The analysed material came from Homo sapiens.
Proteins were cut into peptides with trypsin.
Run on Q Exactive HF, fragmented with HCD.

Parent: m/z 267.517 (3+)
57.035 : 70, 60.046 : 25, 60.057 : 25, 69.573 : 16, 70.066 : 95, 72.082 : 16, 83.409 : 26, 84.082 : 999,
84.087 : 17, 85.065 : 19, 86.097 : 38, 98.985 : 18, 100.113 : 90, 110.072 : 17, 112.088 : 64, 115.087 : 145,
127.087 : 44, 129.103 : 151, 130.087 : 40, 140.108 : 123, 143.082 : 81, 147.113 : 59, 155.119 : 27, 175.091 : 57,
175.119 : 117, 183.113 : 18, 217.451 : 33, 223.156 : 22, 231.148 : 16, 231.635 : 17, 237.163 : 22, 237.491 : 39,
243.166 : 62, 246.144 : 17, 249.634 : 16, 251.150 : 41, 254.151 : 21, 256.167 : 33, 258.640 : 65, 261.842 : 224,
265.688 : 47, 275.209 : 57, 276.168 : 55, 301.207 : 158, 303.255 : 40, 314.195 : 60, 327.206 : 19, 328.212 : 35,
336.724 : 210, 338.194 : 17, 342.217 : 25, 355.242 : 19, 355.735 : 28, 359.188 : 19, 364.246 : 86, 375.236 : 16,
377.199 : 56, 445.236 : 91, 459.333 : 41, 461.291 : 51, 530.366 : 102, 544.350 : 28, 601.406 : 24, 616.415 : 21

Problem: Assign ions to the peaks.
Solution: Imm-V = 72.082 | Imm-K-17 = 84.082 | b3-18(2+) = 127.087 | y1-18 = 129.103 | y1-17 = 130.087 | y1 = 147.113 | b2-17 = 183.113 | b3-17 = 254.151 | internal VGV = 256.167 | parent-17(3+) = 261.842 | y5(2+) = 265.688 | y2 = 275.209 | y6(2+) = 301.207 | internal AVGV = 327.206 | y7-17(2+) = 328.212 | y7(2+) = 336.724 | y5 = 530.366 | y6 = 601.406

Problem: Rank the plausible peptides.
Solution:
* KAAVGVKK	98%

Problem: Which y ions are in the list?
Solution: y1, y2, y5, y6 and y7.